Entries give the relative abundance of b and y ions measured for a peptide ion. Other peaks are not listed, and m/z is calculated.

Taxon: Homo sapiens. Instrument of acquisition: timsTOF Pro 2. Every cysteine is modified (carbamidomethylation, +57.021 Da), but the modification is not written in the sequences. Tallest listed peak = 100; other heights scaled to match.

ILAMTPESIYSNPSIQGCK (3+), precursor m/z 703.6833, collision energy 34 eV
298.213	51	b3+
364.165	23	y3+
395.200	58	y7++
429.253	33	b4+
492.223	60	y4+
530.301	47	b5+
577.269	68	y10++
605.308	25	y5+
677.327	29	y12++
692.340	37	y6+
756.396	45	b7+
789.392	100	y7+
790.375	55	y14++
843.428	34	b8+
903.435	19	y8+
990.467	60	y9+
998.479	45	y18++
1153.531	27	y10+
1206.608	22	b11+
1320.650	30	b12+
1680.790	29	y15+

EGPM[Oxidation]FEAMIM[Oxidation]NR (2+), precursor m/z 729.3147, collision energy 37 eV
284.124	60	b3+
289.162	100	y2+
431.159	100	b4+
436.197	83	y3+
549.281	68	y4+
578.228	48	b5+
680.322	41	y5+
707.271	58	b6+
751.359	88	y6+
880.402	82	y7+
1022.432	52	b9+
1027.470	41	y8+
1271.558	43	y10+

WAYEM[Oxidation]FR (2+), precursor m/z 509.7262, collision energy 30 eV
258.124	48	b2+
322.187	53	y2+
421.187	52	b3+
469.223	55	y3+
550.230	66	b4+
598.265	62	y4+
761.329	100	y5+
832.366	75	y6+

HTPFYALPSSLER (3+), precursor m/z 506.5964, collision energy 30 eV
239.114	38	b2+
304.162	41	y2+
323.653	35	b5++
344.685	43	y6++
483.235	33	b4+
504.278	38	y4+
518.277	38	y9++
591.310	62	y5+
640.338	28	y11++
646.298	13	b5+
672.335	15	b12++
688.362	100	y6+
717.336	39	b6+
801.446	33	y7+
872.484	16	y8+

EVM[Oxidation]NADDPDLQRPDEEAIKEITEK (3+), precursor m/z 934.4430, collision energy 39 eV
376.154	33	b3+
490.287	68	y4+
561.234	37	b5+
700.809	66	b12++
747.425	27	y6+
791.288	37	b7+
843.439	100	y14++
935.892	17	b16++
1006.021	51	y17++
1063.534	96	y18++
1121.048	34	y19++
1213.588	45	y21++
1244.510	13	b11+
1328.108	76	b23++

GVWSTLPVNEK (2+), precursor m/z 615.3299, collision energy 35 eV
276.155	5	y2+
343.176	15	b3+
390.198	34	y3+
430.208	9	b4+
489.267	8	y4+
531.256	8	b5+
586.320	100	y5+
644.340	8	b6+
699.404	27	y6+
741.393	7	b7+
800.451	52	y7+
887.483	54	y8+
1073.563	9	y9+